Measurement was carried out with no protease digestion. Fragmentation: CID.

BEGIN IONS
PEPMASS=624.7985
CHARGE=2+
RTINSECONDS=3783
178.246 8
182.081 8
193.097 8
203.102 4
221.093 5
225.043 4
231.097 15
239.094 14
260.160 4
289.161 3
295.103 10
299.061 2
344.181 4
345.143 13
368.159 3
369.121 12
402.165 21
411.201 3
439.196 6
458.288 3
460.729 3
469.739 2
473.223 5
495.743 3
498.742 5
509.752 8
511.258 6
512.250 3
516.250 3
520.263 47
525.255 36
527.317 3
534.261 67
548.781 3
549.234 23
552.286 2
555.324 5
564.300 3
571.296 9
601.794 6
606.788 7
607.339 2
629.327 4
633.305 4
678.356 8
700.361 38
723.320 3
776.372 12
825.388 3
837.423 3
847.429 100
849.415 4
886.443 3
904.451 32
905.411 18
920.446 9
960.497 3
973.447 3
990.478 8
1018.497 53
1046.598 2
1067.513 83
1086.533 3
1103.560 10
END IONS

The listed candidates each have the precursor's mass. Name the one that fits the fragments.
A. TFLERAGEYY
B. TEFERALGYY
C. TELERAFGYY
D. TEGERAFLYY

It is C, TELERAFGYY. b and y ions matched to peaks: 5 for A, 10 for B, 17 for C and 8 for D.

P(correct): 99%
Ion assignments:
- 182.081: y1
- 345.143: y2
- 402.165: y3
- 549.234: y4
- 776.372: y6
- 905.411: y7
- 1018.497: y8
- 509.752: y8++
- 231.097: b2
- 344.181: b3
- 473.223: b4
- 629.327: b5
- 700.361: b6
- 847.429: b7
- 904.451: b8
- 1067.513: b9
- 534.261: b9++
- 886.443: b8-H2O
- 525.255: b9-H2O++
- 203.102: a2
- 193.097: internal GY-CO
- 221.093: internal GY
- 368.159: internal FGY
- 439.196: internal AFGY